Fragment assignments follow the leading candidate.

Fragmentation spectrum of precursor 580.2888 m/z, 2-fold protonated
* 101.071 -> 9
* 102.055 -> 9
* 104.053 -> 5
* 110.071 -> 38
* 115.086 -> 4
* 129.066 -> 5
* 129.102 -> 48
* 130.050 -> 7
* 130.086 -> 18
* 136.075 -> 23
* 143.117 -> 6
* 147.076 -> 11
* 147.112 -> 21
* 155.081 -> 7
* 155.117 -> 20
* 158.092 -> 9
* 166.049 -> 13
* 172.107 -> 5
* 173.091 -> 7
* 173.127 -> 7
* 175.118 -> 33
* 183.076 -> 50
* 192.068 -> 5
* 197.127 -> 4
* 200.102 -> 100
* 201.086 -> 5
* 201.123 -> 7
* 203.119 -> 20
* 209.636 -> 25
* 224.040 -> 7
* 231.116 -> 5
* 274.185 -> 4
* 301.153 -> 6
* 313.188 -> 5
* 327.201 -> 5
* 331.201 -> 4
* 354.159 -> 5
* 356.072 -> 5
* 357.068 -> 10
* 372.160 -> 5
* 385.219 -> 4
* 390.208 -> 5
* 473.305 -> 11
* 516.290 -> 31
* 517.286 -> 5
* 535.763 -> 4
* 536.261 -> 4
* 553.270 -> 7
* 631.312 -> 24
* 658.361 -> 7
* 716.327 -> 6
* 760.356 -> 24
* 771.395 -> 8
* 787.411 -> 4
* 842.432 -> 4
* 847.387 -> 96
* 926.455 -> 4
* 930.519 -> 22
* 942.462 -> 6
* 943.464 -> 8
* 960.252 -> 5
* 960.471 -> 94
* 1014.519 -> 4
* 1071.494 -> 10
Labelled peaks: y1 175.118, y4 516.290, y5 631.312, y6 760.356, y7 847.387, y8 960.471, b2 200.102, b3 313.188, y1-NH3 158.092, y3-NH3 385.219, y8-H2O 942.462, y9-NH3 1071.494, y9-H2O^2 535.763, b2-NH3 183.076, a2 172.107, int(LS-CO) 173.127, int(LS) 201.123, Imm-Q 101.071, Imm-E 102.055, y9-H2O^2 M+1 536.261
Leading candidate: AQLSEDNNIR (prob. 99%)
Modifications: none
Theoretical neutral mass: 1158.5629 Da
Precursor mass error: +0.1 ppm
Bonds covered: 6 of 9
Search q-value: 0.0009
Order taken from the database: A1-Q2, N7-I9

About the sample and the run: Proteolytic enzyme: trypsin. Measurements were performed with Q Exactive HF as the instrument.